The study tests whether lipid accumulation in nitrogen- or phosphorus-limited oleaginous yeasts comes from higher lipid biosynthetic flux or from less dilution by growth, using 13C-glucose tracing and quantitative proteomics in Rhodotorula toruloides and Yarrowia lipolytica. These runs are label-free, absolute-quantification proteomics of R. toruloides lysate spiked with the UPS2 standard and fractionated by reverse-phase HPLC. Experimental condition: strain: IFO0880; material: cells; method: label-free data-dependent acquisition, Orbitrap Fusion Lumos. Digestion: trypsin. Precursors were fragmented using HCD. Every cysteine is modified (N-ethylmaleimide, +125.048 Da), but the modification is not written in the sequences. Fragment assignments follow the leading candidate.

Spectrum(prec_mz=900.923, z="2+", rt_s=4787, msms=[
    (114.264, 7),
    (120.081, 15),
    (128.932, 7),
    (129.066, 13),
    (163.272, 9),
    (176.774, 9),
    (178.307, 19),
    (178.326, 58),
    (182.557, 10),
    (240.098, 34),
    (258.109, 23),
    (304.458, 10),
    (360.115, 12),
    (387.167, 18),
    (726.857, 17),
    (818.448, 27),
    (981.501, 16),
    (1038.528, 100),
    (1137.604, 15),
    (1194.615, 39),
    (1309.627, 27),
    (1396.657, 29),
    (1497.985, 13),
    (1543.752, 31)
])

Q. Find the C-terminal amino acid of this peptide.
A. Lysine, i.e. K.

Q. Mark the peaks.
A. 818.448 (y(7)), 981.501 (y(8)), 1038.528 (y(9)), 1137.604 (y(10)), 1194.615 (y(11)), 1309.627 (y(12)), 1396.657 (y(13)), 1543.752 (y(14)), 258.109 (b(2)), 240.098 (b(2)-18), 387.167 (b(3)-18), 120.081 (imm F)

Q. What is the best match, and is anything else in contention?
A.
* EQFSDGVGYSWIDGLK (confidence 0.99)